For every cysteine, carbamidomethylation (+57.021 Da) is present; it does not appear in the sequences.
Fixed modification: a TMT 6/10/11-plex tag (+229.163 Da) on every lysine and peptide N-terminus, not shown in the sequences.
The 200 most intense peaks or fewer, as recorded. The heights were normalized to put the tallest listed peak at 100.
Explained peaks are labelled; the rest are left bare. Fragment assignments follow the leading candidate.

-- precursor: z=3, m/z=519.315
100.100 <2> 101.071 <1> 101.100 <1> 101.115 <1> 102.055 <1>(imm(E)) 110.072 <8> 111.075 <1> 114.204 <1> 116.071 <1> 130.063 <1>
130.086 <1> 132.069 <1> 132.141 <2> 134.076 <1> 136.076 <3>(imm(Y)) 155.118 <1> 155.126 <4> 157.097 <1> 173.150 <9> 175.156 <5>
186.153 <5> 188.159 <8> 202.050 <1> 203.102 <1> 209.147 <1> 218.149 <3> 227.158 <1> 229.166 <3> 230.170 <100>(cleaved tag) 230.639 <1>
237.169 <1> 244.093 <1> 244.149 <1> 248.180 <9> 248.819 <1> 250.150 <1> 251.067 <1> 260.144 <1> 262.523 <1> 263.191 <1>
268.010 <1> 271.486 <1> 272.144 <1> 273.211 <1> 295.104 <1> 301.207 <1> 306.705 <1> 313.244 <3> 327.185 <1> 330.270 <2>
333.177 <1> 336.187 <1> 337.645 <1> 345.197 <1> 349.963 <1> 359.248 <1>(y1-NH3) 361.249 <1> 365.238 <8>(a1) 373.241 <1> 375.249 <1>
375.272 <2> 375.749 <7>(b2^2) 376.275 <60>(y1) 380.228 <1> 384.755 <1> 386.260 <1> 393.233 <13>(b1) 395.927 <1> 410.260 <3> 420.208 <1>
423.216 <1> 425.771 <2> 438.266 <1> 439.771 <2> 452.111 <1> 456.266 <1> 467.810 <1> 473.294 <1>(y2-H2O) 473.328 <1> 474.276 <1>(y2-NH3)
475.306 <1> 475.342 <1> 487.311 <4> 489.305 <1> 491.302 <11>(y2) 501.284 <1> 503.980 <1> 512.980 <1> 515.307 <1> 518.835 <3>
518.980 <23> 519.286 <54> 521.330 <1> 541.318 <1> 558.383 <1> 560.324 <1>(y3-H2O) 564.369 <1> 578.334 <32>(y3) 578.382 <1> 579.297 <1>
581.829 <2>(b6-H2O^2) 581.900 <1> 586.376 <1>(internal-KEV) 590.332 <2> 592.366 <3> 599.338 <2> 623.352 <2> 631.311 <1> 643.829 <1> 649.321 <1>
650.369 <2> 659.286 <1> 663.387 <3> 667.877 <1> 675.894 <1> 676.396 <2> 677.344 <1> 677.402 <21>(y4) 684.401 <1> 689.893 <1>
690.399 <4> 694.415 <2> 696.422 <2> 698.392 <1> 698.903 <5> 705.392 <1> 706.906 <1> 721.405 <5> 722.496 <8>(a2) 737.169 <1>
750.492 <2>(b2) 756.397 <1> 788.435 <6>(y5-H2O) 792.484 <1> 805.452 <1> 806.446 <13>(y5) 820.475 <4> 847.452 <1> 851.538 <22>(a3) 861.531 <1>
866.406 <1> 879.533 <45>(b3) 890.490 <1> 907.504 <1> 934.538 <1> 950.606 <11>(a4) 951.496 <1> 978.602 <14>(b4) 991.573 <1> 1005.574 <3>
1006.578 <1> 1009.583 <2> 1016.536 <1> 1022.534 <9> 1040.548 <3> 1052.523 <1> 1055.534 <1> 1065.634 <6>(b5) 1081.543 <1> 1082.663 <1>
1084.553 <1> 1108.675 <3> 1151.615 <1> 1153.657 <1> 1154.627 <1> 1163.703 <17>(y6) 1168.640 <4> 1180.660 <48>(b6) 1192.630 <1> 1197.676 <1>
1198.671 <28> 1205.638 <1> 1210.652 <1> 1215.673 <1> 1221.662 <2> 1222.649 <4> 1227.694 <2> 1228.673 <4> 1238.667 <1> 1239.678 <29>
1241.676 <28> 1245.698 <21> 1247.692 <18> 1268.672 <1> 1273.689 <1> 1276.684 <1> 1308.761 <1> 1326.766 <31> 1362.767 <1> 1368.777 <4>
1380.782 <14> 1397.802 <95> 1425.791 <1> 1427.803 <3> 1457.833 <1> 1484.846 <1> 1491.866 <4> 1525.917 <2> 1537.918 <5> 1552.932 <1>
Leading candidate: YKEVSDK
Certainty: confident, 99%
Runners-up: none
PTMs: only the fixed ones
Chemical formula: C62[13C]12H121N12[15N]3O20
Calculated monoisotopic mass: 1554.9226 Da
Bond coverage: 6 of 6
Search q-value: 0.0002
Measured neutral mass: 1554.923 Da
Order not shown by the fragments: none

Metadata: The biological material was derived from Staphylococcus aureus. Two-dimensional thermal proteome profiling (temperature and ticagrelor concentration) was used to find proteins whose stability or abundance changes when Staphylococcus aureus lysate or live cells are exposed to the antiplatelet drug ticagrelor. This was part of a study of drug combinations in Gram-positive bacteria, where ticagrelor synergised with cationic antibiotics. Recorded for this sample: tmt mix: ticagrelor doses and temperatures (2D thermal proteome profiling). enzyme=trypsin. The mass spectrometer was Q Exactive.